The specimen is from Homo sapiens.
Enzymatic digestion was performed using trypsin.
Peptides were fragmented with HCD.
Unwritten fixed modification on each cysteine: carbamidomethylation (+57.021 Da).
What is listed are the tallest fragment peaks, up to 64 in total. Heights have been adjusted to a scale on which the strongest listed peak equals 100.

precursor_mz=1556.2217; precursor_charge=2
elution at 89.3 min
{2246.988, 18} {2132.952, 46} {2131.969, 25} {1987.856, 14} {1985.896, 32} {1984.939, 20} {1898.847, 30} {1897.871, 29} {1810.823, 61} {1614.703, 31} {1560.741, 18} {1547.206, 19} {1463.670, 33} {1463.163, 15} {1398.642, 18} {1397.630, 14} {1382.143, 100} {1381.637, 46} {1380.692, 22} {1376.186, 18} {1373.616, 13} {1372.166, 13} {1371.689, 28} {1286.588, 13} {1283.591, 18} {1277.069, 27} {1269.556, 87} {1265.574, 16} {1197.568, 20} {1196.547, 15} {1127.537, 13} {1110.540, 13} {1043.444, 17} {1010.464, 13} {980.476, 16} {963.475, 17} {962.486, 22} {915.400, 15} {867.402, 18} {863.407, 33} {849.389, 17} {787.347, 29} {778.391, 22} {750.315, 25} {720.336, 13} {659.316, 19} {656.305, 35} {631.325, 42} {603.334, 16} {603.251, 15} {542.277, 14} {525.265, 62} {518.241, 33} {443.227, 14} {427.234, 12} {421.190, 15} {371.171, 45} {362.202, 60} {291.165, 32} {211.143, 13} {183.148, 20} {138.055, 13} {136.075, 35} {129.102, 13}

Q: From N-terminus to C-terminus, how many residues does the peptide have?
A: The peptide is 27 residues long.

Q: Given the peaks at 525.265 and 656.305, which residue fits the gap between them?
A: Observed difference: 131.040. Matching residue: methionine (M). Residue mass: 131.040.

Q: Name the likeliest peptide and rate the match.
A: VSYPLCFIFSSPVGCKPEQQMMYAGSK
Confidence: 0.99

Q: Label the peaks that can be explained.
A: y1-H2O = 129.102, Y immonium = 136.075, int. PL-CO = 183.148, int. PL = 211.143, y3 = 291.165, y4 = 362.202, int. PLC = 371.171, int. LCF = 421.190, int. PLCF = 518.241, y5 = 525.265, int. PVGCK = 542.277, int. PLCFI = 631.325, y6 = 656.305, b6 = 720.336, int. PLCFIF = 778.391, y7 = 787.347, b7-H2O = 849.389, b7 = 867.402, y8 = 915.400, b8-H2O = 962.486, b8 = 980.476, y21(2+) = 1196.547, y11 = 1269.556, y24(2+) = 1381.637, y24(2+)+i = 1382.143, y25(2+) = 1463.163, y25(2+)+i = 1463.670, p-H2O(2+) = 1547.206, y14 = 1614.703, y16 = 1810.823, y17 = 1897.871, y19 = 2131.969

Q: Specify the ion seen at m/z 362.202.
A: mz=362.202; ion=y4; description=the last 4 residues (AGSK), charge 1+

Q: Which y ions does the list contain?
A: y3, y4, y5, y6, y7, y8, y11, y14, y16, y17, y19, y21, y24 and y25.

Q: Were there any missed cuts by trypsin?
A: Count: 0.

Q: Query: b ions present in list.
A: b6, b7 and b8.